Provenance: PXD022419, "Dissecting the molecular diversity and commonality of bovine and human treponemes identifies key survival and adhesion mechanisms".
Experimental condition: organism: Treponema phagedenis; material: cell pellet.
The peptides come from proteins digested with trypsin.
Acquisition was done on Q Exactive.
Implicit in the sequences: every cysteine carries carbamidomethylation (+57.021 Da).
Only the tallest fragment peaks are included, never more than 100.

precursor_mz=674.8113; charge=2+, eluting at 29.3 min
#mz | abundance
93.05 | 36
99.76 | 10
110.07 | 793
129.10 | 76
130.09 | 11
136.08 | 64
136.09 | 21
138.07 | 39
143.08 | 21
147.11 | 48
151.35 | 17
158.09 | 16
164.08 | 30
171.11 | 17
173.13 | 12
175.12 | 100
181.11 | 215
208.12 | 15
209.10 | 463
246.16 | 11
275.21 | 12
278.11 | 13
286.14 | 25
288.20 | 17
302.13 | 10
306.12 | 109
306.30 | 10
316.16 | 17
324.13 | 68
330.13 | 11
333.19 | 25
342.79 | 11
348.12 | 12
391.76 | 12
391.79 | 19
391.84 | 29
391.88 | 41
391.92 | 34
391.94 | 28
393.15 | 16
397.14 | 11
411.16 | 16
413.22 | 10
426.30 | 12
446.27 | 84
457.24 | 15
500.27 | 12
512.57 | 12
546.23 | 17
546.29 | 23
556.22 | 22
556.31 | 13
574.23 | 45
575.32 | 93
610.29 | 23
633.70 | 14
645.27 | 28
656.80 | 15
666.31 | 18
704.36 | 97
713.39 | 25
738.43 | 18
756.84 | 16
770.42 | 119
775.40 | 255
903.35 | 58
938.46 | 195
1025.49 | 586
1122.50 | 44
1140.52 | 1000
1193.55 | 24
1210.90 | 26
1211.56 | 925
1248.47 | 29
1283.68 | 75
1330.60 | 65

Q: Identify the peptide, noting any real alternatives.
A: {"HADSYAEEISAR": "firm, 99%"}

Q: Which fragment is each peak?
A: [(175.12, "y1"), (246.16, "y2"), (333.19, "y3"), (446.27, "y4"), (575.32, "y5"), (704.36, "y6"), (775.40, "y7"), (938.46, "y8"), (1025.49, "y9"), (1140.52, "y10"), (1211.56, "y11"), (209.10, "b2"), (324.13, "b3"), (411.16, "b4"), (574.23, "b5"), (645.27, "b6"), (903.35, "b8"), (158.09, "y1-NH3"), (316.16, "y3-NH3"), (1122.50, "y10-H2O"), (1193.55, "y11-H2O"), (306.12, "b3-H2O"), (393.15, "b4-H2O"), (556.22, "b5-H2O"), (181.11, "a2"), (546.23, "a5"), (330.13, "internal AEE"), (110.07, "imm. H"), (136.08, "imm. Y")]

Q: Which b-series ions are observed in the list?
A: b2, b3, b4, b5, b6 and b8.

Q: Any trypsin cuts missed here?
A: Zero missed sites.